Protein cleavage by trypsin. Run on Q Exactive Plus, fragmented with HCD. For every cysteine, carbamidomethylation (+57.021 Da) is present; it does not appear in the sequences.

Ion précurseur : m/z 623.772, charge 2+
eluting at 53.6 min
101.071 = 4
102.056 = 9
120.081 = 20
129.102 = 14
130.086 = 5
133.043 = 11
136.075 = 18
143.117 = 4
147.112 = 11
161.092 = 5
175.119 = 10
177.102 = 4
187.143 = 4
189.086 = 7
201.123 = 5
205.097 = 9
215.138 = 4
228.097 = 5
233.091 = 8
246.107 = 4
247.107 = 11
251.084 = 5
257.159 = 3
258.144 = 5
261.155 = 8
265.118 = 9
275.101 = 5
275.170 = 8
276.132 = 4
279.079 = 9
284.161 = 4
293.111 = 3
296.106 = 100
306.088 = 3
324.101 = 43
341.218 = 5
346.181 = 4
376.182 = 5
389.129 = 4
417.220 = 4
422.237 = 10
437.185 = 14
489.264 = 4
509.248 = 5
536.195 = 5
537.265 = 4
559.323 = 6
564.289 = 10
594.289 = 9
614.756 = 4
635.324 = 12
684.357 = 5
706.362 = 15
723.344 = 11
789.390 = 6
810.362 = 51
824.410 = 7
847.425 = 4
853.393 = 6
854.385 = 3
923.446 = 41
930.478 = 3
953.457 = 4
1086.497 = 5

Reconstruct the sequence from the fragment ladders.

Precursor m/z 623.772, charge 2+, neutral mass 1245.529 Da.

y series, C-terminal residue first, counted from water plus a proton (19.018):
y1 147.112: +128.094 = K
y2 275.170: +128.058 = Q
y3 422.237: +147.067 = F
y4 537.265: +115.028 = D
y5 594.289: +57.024 = G
y7 810.362: +216.073 = possibly D + T, or E + S (order not shown)
y8 923.446: +113.084 = L/I
Subtracting the last y ion from MH+: 323.09 = possibly C(+57.02) + Y (order not shown)

b-ion series, N-terminus onward, starting at 1.007 (a proton):
b2 324.101: +323.094 = possibly C(+57.02) + Y (order not shown)
b3 437.185: +113.084 = L/I

Together the steps give <323.094>L<216.073>GDFQK, with each open stretch written as its mass. Each L may be isoleucine.

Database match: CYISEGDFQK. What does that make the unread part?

323.094 Da is C[Carbamidomethyl]Y, whose residues add up to 323.094.
216.073 Da is SE, whose residues add up to 216.075.
Peptide mass: 1245.534 Da (calculated).

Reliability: 99%
Annotation: imm. Q = 101.071; imm. E = 102.056; imm. F = 120.081; y_1-18 = 129.102; y_1-17 = 130.086; a_1 = 133.043; imm. Y = 136.075; y_1 = 147.112; IS internal = 201.123; y_2-18 = 257.159; y_2-17 = 258.144; y_2 = 275.170; FQ internal = 276.132; a_2 = 296.106; b_2-18 = 306.088; b_2 = 324.101; SEGD internal = 389.129; y_3 = 422.237; b_3 = 437.185; y_4 = 537.265; y_5 = 594.289; y_7 = 810.362; y_8 = 923.446
Probably co-isolated: TSGFM[Oxidation]AAFAGNR (2+, m/z 623.29): y_1 = 175.119; b_2 = 189.086; b_3 = 246.107; y_3 = 346.181; y_4 = 417.220; y_5 = 564.289; y_6 = 635.324; y_7 = 706.362; y_8 = 853.393